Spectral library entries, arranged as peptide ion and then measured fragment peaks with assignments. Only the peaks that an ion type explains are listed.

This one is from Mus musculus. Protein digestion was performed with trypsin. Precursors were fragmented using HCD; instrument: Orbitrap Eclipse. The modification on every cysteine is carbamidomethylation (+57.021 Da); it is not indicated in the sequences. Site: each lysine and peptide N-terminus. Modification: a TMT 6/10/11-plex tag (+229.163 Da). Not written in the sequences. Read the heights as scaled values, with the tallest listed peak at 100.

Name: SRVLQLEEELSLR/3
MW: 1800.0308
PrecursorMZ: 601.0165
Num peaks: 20
158.0924 22 y1-NH3
175.1188 91 y1
228.1499 67 b2-H2O^2
230.1700 77 whole tag
375.2350 22 y3
407.2607 28 b5^2
456.2766 32 b2-NH3
488.3188 41 y4
528.3239 45 b7^2
555.3449 80 b3-NH3
592.8451 62 b8^2
617.3613 31 y5
657.3663 100 b9^2
668.4286 47 b4-NH3
713.9084 22 b10^2
746.4036 41 y6
748.4191 22 b11-H2O^2
796.4869 36 b5-NH3
875.4459 52 y7
988.5295 35 y8
Probability: 99%

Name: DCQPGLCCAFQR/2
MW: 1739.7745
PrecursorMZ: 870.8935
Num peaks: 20
120.0807 28 imm F
133.0430 12 imm C(cam)
155.0815 10 internal PG
158.0924 7 y1-NH3
175.1188 24 y1
230.1700 100 whole tag
268.1655 7 internal PGL
286.1508 7 y2-NH3
321.0682 7 internal CC
345.1970 30 b1
392.1055 13 internal CCA
428.1960 9 internal PGLC
477.2325 23 a2
505.2274 20 b2
605.2910 21 a3
633.2856 30 b3
787.3596 23 b5
900.4426 11 b6
1108.4996 18 y9
1396.5869 11 y11
Probability: 99%

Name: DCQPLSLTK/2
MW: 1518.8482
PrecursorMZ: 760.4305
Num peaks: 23
183.1491 4 internal PL-CO
211.1440 4 internal PL
230.1700 100 whole tag
289.0965 4 internal CQ
298.1761 5 internal PLS
345.1971 27 b1
376.2758 47 y1
477.2329 21 a2
477.3233 17 y2
505.2277 23 b2
590.4074 9 y3
605.2914 29 a3
633.2863 32 b3
677.4394 16 y4
730.3392 9 b4
790.5226 5 y5
815.4277 8 a5
843.4226 11 b5
887.5757 26 y6
902.4583 4 a6
912.4435 7 b6-H2O
930.4545 10 b6
1043.5374 4 b7
Probability: 99%

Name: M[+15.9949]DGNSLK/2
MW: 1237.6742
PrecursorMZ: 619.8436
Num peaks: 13
230.1699 68 whole tag
376.2756 30 y1
428.2340 28 b2-CH4SO
485.2554 5 b3-CH4SO
489.3596 12 y2
576.3915 11 y3
587.8449 100 prec-CH4SO^2
599.2982 13 b4-CH4SO
686.3303 16 b5-CH4SO
690.4343 4 y4
747.4556 25 y5
799.4140 8 b6-CH4SO
862.4824 15 y6
Probability: 99%